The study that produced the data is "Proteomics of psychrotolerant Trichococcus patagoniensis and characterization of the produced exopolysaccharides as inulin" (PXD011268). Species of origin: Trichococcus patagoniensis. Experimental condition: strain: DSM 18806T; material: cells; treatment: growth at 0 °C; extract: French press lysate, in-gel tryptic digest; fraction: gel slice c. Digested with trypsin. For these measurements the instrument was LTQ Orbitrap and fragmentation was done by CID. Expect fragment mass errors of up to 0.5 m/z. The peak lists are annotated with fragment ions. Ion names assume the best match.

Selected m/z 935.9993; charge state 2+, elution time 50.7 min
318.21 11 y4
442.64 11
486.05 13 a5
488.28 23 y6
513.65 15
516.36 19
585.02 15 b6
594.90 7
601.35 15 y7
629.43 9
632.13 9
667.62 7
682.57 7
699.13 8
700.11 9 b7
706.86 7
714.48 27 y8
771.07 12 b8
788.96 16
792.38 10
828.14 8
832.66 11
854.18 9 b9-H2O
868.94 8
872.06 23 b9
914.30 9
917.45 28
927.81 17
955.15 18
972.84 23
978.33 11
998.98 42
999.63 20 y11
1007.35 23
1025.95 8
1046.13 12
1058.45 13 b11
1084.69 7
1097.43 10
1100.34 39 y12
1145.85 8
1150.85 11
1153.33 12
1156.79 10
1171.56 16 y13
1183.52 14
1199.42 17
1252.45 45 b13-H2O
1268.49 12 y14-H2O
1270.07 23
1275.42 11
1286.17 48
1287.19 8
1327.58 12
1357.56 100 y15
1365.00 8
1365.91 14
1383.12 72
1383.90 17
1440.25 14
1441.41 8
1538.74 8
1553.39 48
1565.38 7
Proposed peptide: LADDVADATADVIIGLGGGK - 99%
Mods: none
Monoisotopic mass: 1869.9684 Da
Intensity explained: 36%
Cleavages seen: 10 of 19
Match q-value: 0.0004
Source protein: Glycerol dehydrogenase (C8U37_10421, A0A2T5INH3)
Taxon: Trichococcus patagoniensis
Precursor neutral mass: 1869.984 Da